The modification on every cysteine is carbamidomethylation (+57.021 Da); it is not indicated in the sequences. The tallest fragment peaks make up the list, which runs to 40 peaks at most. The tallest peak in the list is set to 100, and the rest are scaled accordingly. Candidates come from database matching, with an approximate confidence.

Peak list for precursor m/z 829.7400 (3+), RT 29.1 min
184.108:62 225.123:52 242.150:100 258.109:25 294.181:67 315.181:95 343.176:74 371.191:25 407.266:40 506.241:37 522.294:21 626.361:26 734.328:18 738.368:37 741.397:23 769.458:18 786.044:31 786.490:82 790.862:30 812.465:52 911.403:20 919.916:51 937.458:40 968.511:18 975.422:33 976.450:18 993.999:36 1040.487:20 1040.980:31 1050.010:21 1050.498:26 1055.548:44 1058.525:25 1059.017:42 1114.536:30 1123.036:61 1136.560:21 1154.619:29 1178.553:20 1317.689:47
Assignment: IQEELSALRAEHQQDSEDLFK via the M+1 peak - 90%
PTMs: none | Intensity explained: 40% | Bond coverage: 8 of 20 | Source protein: SUN domain-containing protein 2 (SUN2, Q9UH99) | Location: 355-375 | Precursor neutral mass: 2486.198 Da (M+1 peak) | Stretches of unproven order: I1-Q2, S6-D15, S16-E17, F20-K21
Marked peaks:
mz,ion
225.12,b2-NH3
242.15,b2
294.18,y2
371.19,b3
407.27,y3
522.29,y4
738.37,y6
937.46,y16++
994.00,y17++
1040.49,b18++
1040.98,b18++ isotope
1050.01,y18-NH3++
1058.53,y18++
1114.54,y19-NH3++
1123.04,y19++
1178.55,y20-NH3++

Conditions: The specimen is from Homo sapiens. The sample: material: lung tissue; clinical group: lung squamous cell carcinoma tumor; method: label-free LC-MS/MS, Q Exactive, basic reversed-phase fractionation; fraction: bRPLC fraction 02. Proteolytic enzyme: trypsin. The method of fragmentation was HCD.